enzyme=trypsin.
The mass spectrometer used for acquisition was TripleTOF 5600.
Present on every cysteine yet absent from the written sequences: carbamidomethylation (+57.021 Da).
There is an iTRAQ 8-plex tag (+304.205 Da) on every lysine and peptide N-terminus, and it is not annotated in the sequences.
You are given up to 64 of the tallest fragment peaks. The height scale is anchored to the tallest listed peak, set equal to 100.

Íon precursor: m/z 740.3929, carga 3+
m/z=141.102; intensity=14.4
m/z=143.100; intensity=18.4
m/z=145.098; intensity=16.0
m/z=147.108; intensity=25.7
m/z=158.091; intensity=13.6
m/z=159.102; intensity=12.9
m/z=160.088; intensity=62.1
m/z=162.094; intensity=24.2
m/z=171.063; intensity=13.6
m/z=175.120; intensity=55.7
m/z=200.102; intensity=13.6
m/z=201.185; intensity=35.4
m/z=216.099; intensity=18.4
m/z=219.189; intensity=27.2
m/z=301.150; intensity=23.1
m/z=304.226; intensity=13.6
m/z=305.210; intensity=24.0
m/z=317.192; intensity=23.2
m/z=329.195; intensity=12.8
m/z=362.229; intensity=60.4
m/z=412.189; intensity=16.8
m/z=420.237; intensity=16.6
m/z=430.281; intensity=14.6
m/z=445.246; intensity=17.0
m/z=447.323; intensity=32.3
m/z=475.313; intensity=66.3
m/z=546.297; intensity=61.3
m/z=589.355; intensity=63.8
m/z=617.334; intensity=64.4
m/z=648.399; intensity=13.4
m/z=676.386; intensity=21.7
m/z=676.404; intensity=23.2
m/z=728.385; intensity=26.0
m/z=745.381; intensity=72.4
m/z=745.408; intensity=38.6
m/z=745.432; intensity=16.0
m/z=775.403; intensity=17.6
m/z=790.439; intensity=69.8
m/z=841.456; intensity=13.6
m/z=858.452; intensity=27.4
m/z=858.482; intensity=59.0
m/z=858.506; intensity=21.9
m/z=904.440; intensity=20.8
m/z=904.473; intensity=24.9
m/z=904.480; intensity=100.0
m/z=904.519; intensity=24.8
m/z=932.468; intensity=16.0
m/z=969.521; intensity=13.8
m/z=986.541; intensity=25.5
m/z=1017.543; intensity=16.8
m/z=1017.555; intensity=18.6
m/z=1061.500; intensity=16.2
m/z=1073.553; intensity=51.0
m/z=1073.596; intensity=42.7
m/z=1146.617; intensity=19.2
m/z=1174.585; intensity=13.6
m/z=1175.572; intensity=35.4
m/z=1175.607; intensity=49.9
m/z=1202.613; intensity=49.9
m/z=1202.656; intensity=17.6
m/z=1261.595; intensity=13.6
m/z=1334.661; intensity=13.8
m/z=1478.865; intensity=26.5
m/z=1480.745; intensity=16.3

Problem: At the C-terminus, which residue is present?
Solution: Arginine, i.e. R.

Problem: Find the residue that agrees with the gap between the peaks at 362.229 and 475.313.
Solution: The gap is 113.084, which matches leucine or isoleucine (L/I), residue mass 113.084.

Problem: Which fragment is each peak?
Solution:
158.091 y1-NH3
159.102 y3²⁺
175.120 y1
200.102 int. QA
216.099 int. SQ
301.150 int. QAT
305.210 intact tag
317.192 y3
362.229 b1
445.246 y4
447.323 a2
475.313 b2
546.297 y5
589.355 b3
617.334 y6
648.399 a4
676.386 b4
745.408 y7
790.439 b5
841.456 y8-NH3
858.482 y8
904.480 b6
969.521 y9-NH3
986.541 y9
1017.555 b7
1073.553 y10
1146.617 b8
1202.613 y11

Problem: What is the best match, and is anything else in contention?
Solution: GINSNNLESQLQATQAAR (almost certain)